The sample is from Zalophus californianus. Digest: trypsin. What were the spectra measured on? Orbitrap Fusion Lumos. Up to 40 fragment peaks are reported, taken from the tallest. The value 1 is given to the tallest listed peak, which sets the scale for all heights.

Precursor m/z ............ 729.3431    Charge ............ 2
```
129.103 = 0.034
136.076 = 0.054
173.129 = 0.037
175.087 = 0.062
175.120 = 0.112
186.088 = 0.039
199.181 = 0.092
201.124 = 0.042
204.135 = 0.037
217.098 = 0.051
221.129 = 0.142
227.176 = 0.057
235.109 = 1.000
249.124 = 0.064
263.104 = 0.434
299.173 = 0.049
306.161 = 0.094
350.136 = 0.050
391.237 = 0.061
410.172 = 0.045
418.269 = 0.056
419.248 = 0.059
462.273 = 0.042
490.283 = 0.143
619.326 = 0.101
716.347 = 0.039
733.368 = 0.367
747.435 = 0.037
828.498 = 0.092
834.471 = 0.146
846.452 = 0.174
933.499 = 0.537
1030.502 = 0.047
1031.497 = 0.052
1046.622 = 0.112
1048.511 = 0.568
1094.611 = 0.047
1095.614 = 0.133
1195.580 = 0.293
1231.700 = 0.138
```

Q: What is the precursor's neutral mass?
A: Take the m/z, subtract 1.00728, multiply what remains by 2, and you get 1456.672 Da.

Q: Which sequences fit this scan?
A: DFFDSLNEAIMR (99%)

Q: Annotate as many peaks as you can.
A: 175.12 [y1]; 306.16 [y2]; 419.25 [y3]; 490.28 [y4]; 619.33 [y5]; 733.37 [y6]; 846.45 [y7]; 1048.51 [y9]; 1195.58 [y10]; 263.10 [b2]; 410.17 [b3]; 716.35 [y6-NH3]; 1030.50 [y9-H2O]; 235.11 [a2]; 173.13 [int. SL-CO]; 201.12 [int. SL]; 350.14 [int. FDS]; 1031.50 [y9-H2O M+1]

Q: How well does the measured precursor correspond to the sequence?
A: m/z calculated: 729.3401. Resulting error: +4.1 ppm.

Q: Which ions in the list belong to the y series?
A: y1, y2, y3, y4, y5, y6, y7, y9 and y10.

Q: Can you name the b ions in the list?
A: b2 and b3.